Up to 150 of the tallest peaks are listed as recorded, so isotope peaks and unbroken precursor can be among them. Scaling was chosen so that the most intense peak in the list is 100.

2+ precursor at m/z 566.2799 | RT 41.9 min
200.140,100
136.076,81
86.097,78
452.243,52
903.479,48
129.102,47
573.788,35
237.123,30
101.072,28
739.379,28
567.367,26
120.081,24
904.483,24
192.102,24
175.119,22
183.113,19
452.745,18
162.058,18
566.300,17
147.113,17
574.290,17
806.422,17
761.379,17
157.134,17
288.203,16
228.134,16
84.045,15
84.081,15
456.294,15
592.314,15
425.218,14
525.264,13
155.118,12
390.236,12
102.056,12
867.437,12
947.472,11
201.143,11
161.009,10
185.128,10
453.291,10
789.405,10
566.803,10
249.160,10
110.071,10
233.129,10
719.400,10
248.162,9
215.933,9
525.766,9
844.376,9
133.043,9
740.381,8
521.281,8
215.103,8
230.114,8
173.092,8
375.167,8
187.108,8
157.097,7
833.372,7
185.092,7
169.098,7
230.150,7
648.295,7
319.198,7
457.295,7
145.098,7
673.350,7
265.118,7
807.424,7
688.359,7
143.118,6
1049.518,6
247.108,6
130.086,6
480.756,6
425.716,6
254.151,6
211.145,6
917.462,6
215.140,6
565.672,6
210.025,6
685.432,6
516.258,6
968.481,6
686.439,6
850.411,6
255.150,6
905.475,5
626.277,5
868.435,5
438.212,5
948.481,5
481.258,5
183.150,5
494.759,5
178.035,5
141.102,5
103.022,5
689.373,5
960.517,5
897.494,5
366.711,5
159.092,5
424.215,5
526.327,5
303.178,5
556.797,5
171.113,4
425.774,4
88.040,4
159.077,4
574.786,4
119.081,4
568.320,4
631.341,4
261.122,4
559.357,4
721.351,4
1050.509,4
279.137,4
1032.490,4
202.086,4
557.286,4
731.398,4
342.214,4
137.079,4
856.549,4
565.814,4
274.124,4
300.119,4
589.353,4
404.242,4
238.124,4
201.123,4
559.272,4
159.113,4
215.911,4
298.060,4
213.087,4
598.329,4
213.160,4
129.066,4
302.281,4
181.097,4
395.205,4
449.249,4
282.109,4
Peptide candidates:
  YTQFAMAATK - confident
Modified residues: none; Theoretical neutral mass: 1130.5430 Da; Mass error: +2.0 ppm; Bond coverage: 9 of 9; Organism: Ectocarpus siliculosus; Order not fixed by the main ion series: none
Fragment ions: imm Q-NH3 84.045; imm K-NH3 84.081; imm Q 101.072; imm F 120.081; y1-H2O 129.102; y1-NH3 130.086; imm Y 136.076; imm Y M+1 137.079; y1 147.113; y2-H2O 230.150; a2 237.123; b2-H2O 247.108; y2 248.162; b2 265.118; internal-AMA 274.124; y3 319.198; b3-H2O 375.167; y4 390.236; y8-H2O++ 425.218; y8-H2O++ M+1 425.716; y5 521.281; y6 592.314; y7 739.379; y7 M+1 740.381; y8-NH3 850.411; y8 867.437; y8 M+1 868.435; y9 968.481

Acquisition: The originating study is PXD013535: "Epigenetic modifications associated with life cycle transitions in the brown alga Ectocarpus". The sample analysed here came from Ectocarpus siliculosus. The sample: strain: Ec32; material: histones from isolated nuclei; extract: acid-extracted histones, SDS-PAGE gel band, protease digest. The proteins underwent trypsin digestion. Note that the data were acquired on Q Exactive HF-X with HCD fragmentation.